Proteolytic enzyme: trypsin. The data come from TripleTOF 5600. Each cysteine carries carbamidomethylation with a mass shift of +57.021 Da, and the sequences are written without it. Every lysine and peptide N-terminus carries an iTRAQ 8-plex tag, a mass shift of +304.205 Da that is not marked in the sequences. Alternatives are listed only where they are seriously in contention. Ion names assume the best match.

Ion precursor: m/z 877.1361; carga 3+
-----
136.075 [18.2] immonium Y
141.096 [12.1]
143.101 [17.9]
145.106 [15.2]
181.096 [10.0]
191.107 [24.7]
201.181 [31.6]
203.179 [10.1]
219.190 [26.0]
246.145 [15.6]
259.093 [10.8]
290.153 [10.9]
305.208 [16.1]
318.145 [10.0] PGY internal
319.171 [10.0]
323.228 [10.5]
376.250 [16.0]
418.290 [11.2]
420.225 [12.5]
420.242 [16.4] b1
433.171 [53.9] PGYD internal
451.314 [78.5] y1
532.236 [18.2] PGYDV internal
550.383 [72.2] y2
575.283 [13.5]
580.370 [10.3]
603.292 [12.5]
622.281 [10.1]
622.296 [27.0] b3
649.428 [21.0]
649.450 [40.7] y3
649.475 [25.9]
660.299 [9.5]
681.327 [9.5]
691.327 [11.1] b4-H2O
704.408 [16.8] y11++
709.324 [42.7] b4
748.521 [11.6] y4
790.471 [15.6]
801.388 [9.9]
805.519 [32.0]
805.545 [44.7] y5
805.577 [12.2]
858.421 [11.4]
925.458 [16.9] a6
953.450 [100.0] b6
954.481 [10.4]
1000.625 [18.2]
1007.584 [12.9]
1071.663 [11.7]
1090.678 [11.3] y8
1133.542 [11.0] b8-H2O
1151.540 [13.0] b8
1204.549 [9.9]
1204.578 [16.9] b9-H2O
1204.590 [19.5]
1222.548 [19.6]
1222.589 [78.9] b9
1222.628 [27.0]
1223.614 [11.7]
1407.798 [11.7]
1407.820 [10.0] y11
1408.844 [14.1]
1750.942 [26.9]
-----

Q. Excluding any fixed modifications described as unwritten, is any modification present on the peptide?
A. No, none.

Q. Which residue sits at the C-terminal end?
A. Lysine (K)

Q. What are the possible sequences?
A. DSDSPFPTAPGYDVAGVVVK
Reliability: 99%

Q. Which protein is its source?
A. Enoyl reductase (ER) domain-containing protein (Ahy_A05g022557, A0A445D0V9), residues 396 to 415; number of other genes with the same peptide: 1.

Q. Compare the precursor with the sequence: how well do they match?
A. We calculate m/z 877.1372, so the error is -1.2 ppm.